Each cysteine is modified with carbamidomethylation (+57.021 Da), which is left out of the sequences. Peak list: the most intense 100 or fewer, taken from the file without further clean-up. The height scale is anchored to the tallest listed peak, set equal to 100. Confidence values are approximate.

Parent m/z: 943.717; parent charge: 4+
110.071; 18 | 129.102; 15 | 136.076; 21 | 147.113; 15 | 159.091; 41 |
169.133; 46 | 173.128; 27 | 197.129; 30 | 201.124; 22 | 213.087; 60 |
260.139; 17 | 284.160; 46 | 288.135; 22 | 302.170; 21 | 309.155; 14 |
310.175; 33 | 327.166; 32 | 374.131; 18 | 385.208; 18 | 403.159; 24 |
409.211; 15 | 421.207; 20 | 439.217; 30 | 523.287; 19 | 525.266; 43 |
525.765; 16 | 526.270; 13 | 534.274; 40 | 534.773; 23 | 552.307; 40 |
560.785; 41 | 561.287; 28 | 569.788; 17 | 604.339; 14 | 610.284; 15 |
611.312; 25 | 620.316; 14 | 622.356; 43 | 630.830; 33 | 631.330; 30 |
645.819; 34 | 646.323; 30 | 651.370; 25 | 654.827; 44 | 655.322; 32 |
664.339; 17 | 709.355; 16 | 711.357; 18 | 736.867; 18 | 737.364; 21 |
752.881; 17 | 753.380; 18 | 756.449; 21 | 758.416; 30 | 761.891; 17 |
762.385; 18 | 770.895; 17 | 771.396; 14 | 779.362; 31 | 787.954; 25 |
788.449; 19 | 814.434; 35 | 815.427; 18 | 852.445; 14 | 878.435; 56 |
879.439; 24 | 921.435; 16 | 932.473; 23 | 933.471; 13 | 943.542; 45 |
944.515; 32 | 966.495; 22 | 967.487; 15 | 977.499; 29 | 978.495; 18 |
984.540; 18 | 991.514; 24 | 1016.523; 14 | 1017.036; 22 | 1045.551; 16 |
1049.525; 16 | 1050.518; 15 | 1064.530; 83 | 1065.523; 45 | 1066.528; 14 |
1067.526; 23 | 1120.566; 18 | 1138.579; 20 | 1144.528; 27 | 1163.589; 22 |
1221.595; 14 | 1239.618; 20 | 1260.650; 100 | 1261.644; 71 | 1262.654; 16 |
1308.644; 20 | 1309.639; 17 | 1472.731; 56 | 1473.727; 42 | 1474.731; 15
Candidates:
1. APGTPVVTENTATSITVTWDSGNPDPVSYYVIEYK, 0.98
Modified residues: none | Explained intensity: 48% | Residues whose order the peaks leave open: A1-T4, P5-V6, T8-E9, S14-N23, P24-D25
Labelled peaks: y1-H2O at 129.102, imm Y at 136.076, y1 at 147.113, imm W at 159.091, internal PVS at 284.160, internal TSI at 302.170, b4-H2O at 309.155, y2 at 310.175, b4 at 327.166, internal DSGN at 374.131, internal TWD at 403.159, internal PDPV at 409.211, y3-H2O at 421.207, y3 at 439.217, b6 at 523.287, y4 at 552.307, b7-H2O at 604.339, internal PVSYY at 610.284, b7 at 622.356, y10 2+ at 630.830, y10 2+ 13C at 631.330, y5 at 651.370, internal PVSYYV at 709.355, y12 2+ at 736.867, y12 2+ 13C at 737.364, y6 at 814.434, b9 at 852.445, b10 at 966.495, y7 at 977.499, y7 13C at 978.495, b11-H2O at 1049.525, y8 at 1064.530, b11 at 1067.526, b12-H2O at 1120.566, b12 at 1138.579, y9 at 1163.589, b13 at 1239.618, y10 at 1260.650, y10 13C at 1261.644, y10 13C2 at 1262.654, b14-H2O at 1308.644, b14-H2O 13C at 1309.639, y12 at 1472.731, y12 13C at 1473.727, y12 13C2 at 1474.731

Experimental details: The study's record names Mus musculus and Rattus norvegicus. Protease: trypsin.